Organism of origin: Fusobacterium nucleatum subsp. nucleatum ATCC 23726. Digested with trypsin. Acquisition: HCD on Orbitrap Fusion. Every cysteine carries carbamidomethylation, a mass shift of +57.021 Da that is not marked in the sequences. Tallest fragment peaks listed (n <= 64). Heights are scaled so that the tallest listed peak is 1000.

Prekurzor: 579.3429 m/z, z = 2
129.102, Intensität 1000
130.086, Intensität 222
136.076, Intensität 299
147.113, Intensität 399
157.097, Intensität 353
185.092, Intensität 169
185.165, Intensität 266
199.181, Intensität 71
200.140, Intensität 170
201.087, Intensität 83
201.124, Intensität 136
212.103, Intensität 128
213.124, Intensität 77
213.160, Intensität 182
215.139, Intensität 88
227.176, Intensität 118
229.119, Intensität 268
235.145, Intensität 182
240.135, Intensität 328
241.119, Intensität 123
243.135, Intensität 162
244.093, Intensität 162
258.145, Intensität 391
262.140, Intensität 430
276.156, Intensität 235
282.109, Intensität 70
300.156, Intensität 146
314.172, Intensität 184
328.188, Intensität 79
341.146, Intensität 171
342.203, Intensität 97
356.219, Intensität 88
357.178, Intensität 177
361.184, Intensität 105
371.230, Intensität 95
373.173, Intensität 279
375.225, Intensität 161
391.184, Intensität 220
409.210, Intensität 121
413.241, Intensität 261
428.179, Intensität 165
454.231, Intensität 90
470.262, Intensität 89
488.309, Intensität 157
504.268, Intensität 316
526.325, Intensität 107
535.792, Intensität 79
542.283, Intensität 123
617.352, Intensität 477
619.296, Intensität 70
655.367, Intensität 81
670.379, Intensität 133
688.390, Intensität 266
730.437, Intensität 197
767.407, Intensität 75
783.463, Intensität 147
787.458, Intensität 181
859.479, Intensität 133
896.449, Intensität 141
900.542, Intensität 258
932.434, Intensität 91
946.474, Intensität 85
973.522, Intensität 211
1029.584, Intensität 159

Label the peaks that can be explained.
147.113 [y1], 276.156 [y2], 375.225 [y3], 488.309 [y4], 617.352 [y5], 688.390 [y6], 787.458 [y7], 900.542 [y8], 1029.584 [y9], 258.145 [b2], 371.230 [b3], 670.379 [b6], 783.463 [b7], 129.102 [y1-H2O], 130.086 [y1-NH3], 240.135 [b2-H2O], 241.119 [b2-NH3], 300.156 [internal-VAE], 314.172 [internal-AEL], 342.203 [internal-ELV], 413.241 [internal-ELVA]

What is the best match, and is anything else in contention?
KELVAELVEK - confident
Probably mixed in: SPNEILLEDK, 2+, precursor 579.31. Ions: 185.092 [b2], 262.140 [y2], 391.184 [y3], 428.179 [b4], 504.268 [y4], 730.437 [y6], 859.479 [y7], 973.522 [y8]